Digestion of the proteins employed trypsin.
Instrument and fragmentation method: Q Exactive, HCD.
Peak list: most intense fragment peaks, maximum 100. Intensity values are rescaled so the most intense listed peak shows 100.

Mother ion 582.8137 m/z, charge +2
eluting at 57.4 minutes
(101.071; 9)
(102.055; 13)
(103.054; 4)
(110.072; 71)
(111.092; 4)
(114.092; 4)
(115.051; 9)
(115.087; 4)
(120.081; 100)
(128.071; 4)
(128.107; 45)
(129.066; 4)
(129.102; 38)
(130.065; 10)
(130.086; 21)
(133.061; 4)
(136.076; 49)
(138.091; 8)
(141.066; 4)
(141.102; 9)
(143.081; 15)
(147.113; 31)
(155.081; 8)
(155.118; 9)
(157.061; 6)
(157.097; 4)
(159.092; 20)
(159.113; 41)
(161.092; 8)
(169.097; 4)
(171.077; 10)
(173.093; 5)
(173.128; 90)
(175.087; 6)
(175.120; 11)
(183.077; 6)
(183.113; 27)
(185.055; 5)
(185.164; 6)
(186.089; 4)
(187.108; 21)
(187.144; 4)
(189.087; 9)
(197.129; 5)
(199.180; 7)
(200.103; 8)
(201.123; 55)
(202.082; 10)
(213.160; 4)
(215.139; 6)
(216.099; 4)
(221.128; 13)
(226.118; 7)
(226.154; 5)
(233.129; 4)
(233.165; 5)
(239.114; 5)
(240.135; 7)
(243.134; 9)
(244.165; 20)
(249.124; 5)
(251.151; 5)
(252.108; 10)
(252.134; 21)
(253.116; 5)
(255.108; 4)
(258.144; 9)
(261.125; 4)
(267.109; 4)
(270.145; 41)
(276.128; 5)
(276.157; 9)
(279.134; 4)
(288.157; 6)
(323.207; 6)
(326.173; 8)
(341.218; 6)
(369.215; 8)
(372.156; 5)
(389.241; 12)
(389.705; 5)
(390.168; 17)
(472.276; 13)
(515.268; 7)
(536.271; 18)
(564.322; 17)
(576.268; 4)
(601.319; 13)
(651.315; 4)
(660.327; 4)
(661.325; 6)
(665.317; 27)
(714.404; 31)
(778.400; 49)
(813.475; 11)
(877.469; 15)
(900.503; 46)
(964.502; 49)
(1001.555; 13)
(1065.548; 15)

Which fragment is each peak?
- y1 +K, 147.113
- y2 +E, 276.157
- y3 +L, 389.241
- y4 +M(+15.99), 536.271
- y5 +E, 665.317
- y6 +L, 778.400
- y6^2, 389.705
- y7 +V, 877.469
- y8 +S, 964.502
- y9 +T, 1065.548
- b2 +VT, 201.123
- b3 +S, 288.157
- y1-H2O, 129.102
- y1-NH3, 130.086
- y2-H2O, 258.144
- y4-CH4SO, 472.276
- y5-CH4SO, 601.319
- y6-CH4SO, 714.404
- y7-CH4SO, 813.475
- y8-CH4SO, 900.503
- y9-CH4SO, 1001.555
- b2-H2O, 183.113
- b3-H2O, 270.145
- b4-H2O, 369.215
- a2, 173.128
- internal LEM(+15.99)-H2O, 372.156
- internal LEM(+15.99), 390.168
- imm(E), 102.055

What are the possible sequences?
VTSVLEM(+15.99)LEK
Confidence: 0.99

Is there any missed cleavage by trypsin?
Missed cleavages: none.